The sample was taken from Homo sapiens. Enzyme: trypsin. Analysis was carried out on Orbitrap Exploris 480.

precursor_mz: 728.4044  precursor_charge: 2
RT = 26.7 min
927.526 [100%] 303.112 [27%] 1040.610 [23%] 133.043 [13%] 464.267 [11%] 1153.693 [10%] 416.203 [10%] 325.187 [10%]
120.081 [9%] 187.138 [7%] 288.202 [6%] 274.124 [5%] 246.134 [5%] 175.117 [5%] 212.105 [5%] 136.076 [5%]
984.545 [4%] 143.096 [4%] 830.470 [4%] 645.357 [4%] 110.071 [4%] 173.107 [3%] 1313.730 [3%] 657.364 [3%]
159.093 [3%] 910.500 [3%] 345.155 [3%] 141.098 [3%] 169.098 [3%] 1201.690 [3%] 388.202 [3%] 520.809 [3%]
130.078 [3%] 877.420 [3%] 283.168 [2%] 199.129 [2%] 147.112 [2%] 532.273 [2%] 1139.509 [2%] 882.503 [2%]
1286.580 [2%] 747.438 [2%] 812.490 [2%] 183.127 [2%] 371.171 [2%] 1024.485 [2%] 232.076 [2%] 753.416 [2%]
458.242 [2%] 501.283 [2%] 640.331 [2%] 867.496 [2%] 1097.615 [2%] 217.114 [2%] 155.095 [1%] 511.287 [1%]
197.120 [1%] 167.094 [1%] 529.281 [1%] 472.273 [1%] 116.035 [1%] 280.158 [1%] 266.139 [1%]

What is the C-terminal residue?
That is arginine (R).

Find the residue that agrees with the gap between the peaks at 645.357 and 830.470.
The two peaks differ by 185.113; this matches lysine (K) with carbamidomethylation, residue mass 185.116.

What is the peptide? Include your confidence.
AAC[Carbamidomethyl]LLPK[Carbamidomethyl]LDELR
ID confidence: 90%

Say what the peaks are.
m/z 927.526: y7
m/z 303.112: b3
m/z 1040.610: y8
m/z 133.043: imm C(cam)
m/z 464.267: y7 2+
m/z 1153.693: y9
m/z 288.202: y2
m/z 274.124: internal C[Carbamidomethyl]L
m/z 175.117: y1
m/z 830.470: y6
m/z 645.357: y5
m/z 1313.730: y10
m/z 657.364: y10 2+
m/z 910.500: y7-NH3
m/z 520.809: y8 2+
m/z 532.273: y4
m/z 232.076: internal AC[Carbamidomethyl]
m/z 753.416: internal PK[Carbamidomethyl]LDEL
m/z 458.242: internal AC[Carbamidomethyl]LL
m/z 501.283: a5
m/z 640.331: internal PK[Carbamidomethyl]LDE
m/z 511.287: internal PK[Carbamidomethyl]LD
m/z 529.281: b5

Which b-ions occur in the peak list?
b3 and b5.

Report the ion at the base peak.
m/z 927.526: y7, the last 7 residues (PKLDELR), charge 1+.